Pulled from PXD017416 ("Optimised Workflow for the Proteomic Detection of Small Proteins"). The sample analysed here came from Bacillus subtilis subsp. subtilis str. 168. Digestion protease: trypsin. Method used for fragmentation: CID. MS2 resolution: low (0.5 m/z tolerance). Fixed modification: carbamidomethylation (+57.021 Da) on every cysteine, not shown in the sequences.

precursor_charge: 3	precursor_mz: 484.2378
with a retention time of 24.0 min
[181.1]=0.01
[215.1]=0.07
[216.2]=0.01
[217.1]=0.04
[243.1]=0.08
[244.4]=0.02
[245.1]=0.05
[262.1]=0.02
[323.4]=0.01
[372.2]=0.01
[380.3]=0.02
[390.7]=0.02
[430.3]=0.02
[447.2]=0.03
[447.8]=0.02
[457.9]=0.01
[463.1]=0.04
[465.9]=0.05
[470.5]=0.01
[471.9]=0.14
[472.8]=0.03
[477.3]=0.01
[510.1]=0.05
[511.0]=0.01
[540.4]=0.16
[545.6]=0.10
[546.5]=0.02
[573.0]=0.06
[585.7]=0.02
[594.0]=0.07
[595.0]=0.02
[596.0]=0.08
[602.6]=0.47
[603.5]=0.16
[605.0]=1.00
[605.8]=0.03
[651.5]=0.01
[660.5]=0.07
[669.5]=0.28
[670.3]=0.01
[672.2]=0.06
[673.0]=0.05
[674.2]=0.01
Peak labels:
ion	m/z
y(7)²⁺	447.2
y(8)²⁺ +W	540.4
y(9)²⁺ +E	605.0
y(10)²⁺ +E	669.5
b(2) +LE	243.1
y(9)-H2O²⁺	596.0
a(2)	215.1
Possible sequences: {"LEEWIEM(ox)SNRK": 0.99}
Modifications: oxidation on M7; Formula: C62H99N17O21S; Calculated mass: 1449.6922 Da; Mass error: -0.4 ppm; Bond coverage: 4 of 10; Observed mass: 1449.692 Da; Order not shown by the fragments: I5-K11